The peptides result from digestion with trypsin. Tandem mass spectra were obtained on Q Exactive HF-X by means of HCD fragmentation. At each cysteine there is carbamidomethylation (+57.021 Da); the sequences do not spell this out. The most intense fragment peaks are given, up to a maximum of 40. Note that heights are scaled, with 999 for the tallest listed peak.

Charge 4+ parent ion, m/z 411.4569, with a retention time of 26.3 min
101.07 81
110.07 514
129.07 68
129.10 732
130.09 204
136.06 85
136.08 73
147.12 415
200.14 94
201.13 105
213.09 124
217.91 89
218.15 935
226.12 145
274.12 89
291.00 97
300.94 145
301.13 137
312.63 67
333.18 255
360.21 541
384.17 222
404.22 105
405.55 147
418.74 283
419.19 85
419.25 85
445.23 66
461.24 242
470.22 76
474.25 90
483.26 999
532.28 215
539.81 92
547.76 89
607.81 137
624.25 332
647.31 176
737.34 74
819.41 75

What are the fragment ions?
m/z 101.07: a1
m/z 110.07: imm(H)
m/z 129.07: internal AG
m/z 129.10: y1-18
m/z 130.09: y1-17
m/z 136.08: imm(Y)
m/z 147.12: y1
m/z 200.14: y2-18
m/z 201.13: y2-17
m/z 213.09: internal PD
m/z 218.15: y2
m/z 274.12: b2-18
m/z 301.13: internal YH
m/z 312.63: b5-17^2
m/z 333.18: y3
m/z 404.22: y4
m/z 405.55: y12^3
m/z 445.23: y9^2
m/z 461.24: y5
m/z 532.28: y6
m/z 547.76: b9-17^2
m/z 607.81: y12^2
m/z 624.25: b5-17
m/z 647.31: y7
m/z 737.34: b6-17

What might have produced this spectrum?
QYHPDINKDAGADAK (near certain, 99%)

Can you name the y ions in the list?
y1, y2, y3, y4, y5, y6, y7, y9 and y12.

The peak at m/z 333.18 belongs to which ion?
m/z 333.18 is y3: the last 3 residues (DAK), charge 1+.

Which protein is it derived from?
Chaperone protein DnaJ (dnaJ, A0A1D2LEQ7, Brochothrix thermosphacta), residues 31 to 45.

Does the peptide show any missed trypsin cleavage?
1, after K8.